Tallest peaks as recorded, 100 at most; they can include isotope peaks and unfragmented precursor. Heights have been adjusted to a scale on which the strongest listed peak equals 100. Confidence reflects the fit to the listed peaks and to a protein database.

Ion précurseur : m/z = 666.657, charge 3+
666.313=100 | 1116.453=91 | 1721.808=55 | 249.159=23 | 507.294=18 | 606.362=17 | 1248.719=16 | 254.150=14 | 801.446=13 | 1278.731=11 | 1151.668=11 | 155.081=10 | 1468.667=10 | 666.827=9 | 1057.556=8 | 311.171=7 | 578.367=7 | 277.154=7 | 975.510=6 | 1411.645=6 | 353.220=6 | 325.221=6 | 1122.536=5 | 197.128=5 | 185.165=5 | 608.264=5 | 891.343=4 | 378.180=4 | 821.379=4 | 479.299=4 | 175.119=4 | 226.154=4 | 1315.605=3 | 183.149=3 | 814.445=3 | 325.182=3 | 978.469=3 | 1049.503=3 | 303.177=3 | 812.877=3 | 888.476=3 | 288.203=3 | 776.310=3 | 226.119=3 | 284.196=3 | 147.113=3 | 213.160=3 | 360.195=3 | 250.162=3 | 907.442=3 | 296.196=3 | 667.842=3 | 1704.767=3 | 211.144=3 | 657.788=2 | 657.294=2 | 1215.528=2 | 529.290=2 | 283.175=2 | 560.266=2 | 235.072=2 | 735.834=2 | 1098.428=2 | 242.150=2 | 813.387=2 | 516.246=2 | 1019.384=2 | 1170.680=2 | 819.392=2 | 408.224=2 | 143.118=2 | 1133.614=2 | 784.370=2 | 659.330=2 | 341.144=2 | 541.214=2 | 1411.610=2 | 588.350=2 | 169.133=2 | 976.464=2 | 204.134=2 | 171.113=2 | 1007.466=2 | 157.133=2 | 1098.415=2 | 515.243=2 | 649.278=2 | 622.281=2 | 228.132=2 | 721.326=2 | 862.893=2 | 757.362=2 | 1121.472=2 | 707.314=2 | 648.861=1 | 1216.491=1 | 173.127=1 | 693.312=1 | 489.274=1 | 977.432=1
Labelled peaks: 147.113 [y1 +K]; 204.134 [y2 +G]; 378.180 [y3 +C[Propionamide]]; 515.243 [y4 +H]; 776.310 [y6 +C[Carbamidomethyl]T]; 891.343 [y7 +D]; 1116.453 [y9 +PQ]; 1215.528 [y10 +V]; 608.264 [y10 2+]; 1411.645 [y12 +PV]; 1468.667 [y13 +G]; 784.370 [y14 2+ +V]; 812.877 [y15 2+ +G]; 1721.808 [y16 +P]; 277.154 [b2 +YL]; 1704.767 [y16-NH3]; 249.159 [a2]; 155.081 [int PG]; 169.133 [int PV-CO]; 183.149 [int LP-CO]; 197.128 [int PV]; 211.144 [int LP]; 226.119 [int PQ]; 254.150 [int PGV]; 296.196 [int PVV]; 311.171 [int PGVG]; 341.144 [int PQD]; 353.220 [int VGPV]; 408.224 [int PGVGP]; 507.294 [int PGVGPV]; 250.162 [a2 13C]
Best hit: YLPGVGPVVPQDC[Carbamidomethyl]THC[Propionamide]GK - very likely, 90%
Mods: carbamidomethylation on C13 and propionamide on C16 | Chemical formula: C87H136N24O26S2 | Theoretical neutral mass: 1996.9499 Da | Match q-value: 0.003 | Order not shown by the fragments: Y1-L2, P7-V8, P10-Q11, C13-T14

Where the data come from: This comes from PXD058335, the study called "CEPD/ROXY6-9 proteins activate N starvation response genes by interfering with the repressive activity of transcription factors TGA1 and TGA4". Organism(s): Arabidopsis thaliana. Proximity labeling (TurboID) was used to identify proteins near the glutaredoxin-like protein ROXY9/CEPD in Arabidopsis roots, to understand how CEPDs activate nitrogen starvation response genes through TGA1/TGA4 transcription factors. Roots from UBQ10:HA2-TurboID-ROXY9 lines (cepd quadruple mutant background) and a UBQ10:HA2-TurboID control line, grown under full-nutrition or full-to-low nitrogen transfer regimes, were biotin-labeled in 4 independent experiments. Sample details: strain: Col-0; material: root; treatment: biotin 150 µM, 1 h; extract: streptavidin pull-down of biotinylated proteins. enzyme=trypsin. What were the spectra measured on? Q Exactive HF. Multiply charged fragments may be listed at their singly charged m/z, since the data were charge-deconvoluted.